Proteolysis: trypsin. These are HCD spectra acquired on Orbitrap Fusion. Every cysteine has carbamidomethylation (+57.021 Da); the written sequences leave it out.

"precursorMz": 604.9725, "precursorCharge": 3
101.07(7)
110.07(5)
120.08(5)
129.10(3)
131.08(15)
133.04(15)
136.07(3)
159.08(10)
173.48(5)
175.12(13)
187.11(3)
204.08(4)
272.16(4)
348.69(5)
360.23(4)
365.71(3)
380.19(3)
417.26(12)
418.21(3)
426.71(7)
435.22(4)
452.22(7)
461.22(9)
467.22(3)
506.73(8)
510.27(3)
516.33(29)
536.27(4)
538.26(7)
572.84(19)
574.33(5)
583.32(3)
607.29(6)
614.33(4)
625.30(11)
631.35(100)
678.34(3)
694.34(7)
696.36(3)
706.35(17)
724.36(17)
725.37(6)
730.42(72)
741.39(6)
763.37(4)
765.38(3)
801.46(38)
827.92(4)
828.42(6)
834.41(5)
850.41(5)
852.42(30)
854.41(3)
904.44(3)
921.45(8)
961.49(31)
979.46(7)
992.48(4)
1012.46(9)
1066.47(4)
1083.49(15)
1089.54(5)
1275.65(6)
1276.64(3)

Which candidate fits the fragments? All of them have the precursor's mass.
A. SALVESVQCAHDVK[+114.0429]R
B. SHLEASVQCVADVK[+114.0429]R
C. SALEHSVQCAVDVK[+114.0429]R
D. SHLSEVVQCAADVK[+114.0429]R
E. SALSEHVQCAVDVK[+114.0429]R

Best fit: C
Matches among the b and y ions: 7 for A, 16 for B, 21 for C, 5 for D and 19 for E.

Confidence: almost certain
Ions assigned:
y4 631.35
y5 730.42
y6 801.46
y7 961.49
b8 852.42
y3 516.33
b7 724.36
b7-H2O 706.35
Imm-C(cam) 133.04
b10 1083.49
a2 131.08
y1 175.12
y2 417.26
b6 625.30
b2 159.08
b9 1012.46
b9(2+) 506.73
b5 538.26
b8(2+) 426.71
Imm-Q 101.07
y10 1275.65
y13(2+) 13C 828.42
b6-H2O 607.29
y8 1089.54
b8-H2O 834.41
Imm-H 110.07
y4-NH3 614.33
y13(2+) 827.92
b3 272.16
b10-NH3 1066.47
y8-H2O(2+) 536.27
int(LEH) 380.19
int(LEHS) 467.22
y5(2+) 365.71
b8-NH3(2+) 418.21
int(SV) 187.11
a5 510.27